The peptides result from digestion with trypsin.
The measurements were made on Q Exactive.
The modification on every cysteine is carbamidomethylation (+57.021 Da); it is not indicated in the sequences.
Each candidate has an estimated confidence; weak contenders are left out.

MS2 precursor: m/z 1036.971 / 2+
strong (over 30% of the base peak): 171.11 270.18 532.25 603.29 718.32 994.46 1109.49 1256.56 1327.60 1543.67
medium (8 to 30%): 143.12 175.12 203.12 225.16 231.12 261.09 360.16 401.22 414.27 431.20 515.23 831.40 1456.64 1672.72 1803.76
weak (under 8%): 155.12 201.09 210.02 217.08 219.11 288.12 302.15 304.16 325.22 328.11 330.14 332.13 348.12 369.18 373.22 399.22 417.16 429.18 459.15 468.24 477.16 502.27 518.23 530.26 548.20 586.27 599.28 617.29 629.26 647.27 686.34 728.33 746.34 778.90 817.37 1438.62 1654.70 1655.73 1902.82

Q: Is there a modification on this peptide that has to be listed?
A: Nope.

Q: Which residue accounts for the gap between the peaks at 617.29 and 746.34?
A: Subtraction gives 129.05, which matches the residue mass of glutamate (E) (129.04).

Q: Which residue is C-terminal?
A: R, arginine.

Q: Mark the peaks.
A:
  143.12 a2
  171.11 b2
  175.12 y1
  201.09 internal-EA
  203.12 internal-VM-CO
  217.08 internal-ES
  231.12 internal-VM
  261.09 internal-ME
  270.18 b3
  288.12 internal-SEA
  304.16 y2
  348.12 internal-MES
  360.16 internal-VME
  373.22 a4
  401.22 b4
  417.16 internal-ESEA
  429.18 internal-APME
  477.16 internal-MESE
  502.27 a5
  515.23 y4-NH3
  530.26 b5
  532.25 y4
  586.27 y5-NH3
  599.28 b6-H2O
  603.29 y5
  617.29 b6
  718.32 y6
  728.33 b7-H2O
  746.34 b7
  817.37 b8
  831.40 y7
  994.46 y8
  1109.49 y9
  1256.56 y10
  1327.60 y11
  1438.62 y12-H2O
  1456.64 y12
  1543.67 y13
  1654.70 y14-H2O
  1672.72 y14
  1803.76 y15
  1902.82 y16

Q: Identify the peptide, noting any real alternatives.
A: AVVMESEAFDYLDAPMER 99%